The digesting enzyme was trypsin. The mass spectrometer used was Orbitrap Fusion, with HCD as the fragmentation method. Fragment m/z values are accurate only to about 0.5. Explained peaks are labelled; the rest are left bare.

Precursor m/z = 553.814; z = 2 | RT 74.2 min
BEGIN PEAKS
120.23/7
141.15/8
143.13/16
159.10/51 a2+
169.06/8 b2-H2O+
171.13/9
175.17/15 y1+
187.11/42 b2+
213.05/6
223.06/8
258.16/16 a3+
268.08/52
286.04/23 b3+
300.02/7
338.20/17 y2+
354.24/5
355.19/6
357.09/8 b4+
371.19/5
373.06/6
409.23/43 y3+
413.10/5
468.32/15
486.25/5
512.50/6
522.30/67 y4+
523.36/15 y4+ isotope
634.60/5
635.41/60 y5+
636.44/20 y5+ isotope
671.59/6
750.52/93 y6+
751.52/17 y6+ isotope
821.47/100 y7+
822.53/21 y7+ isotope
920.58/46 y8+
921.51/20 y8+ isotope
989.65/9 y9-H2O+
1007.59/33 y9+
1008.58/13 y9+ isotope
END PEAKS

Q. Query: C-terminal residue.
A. Arginine, written R.

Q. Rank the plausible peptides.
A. VSVADLIAYR (99%)